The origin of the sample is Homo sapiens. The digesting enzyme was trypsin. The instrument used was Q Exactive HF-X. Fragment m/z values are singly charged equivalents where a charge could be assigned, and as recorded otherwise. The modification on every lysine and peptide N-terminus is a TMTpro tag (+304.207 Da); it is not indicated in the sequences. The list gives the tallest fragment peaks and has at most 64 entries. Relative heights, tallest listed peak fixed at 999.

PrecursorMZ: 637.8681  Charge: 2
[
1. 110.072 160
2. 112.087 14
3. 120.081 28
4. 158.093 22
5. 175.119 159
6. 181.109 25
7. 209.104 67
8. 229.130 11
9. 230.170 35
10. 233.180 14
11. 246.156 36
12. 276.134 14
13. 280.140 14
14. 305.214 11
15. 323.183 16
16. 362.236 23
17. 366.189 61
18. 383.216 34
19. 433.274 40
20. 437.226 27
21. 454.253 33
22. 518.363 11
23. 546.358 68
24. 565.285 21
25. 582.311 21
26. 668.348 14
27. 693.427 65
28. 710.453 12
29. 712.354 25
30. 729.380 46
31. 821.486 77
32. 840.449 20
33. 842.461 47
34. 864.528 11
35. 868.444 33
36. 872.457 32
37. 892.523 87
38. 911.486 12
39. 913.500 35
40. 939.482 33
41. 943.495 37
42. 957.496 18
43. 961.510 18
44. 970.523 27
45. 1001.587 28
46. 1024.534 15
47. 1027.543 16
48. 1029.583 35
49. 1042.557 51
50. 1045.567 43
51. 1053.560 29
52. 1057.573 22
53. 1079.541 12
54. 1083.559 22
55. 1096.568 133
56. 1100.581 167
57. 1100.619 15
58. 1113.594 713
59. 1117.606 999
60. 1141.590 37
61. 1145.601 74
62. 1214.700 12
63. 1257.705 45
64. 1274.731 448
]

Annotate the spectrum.
m/z 110.072: imm H
m/z 112.087: imm R-17
m/z 120.081: imm F
m/z 158.093: y1-17
m/z 175.119: y1
m/z 229.130: y2-17
m/z 246.156: y2
m/z 280.140: int AHA
m/z 305.214: cleaved tag
m/z 362.236: b1
m/z 366.189: y3-17
m/z 383.216: y3
m/z 433.274: b2
m/z 437.226: y4-17
m/z 454.253: y4
m/z 518.363: a3
m/z 546.358: b3
m/z 565.285: y5-17
m/z 582.311: y5
m/z 693.427: b4
m/z 712.354: y6-17
m/z 729.380: y6
m/z 821.486: b5
m/z 842.461: y7
m/z 864.528: a6
m/z 892.523: b6
m/z 913.500: y8
m/z 1001.587: a7
m/z 1029.583: b7
m/z 1100.619: b8
m/z 1274.731: precursor

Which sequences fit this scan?
#1 GALFQAHAR (99%)

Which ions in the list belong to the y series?
y1, y2, y3, y4, y5, y6, y7 and y8.

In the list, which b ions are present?
b1, b2, b3, b4, b5, b6, b7 and b8.

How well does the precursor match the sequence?
The expected m/z is 637.8681, making the error 0.0 ppm.

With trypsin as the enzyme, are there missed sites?
Zero.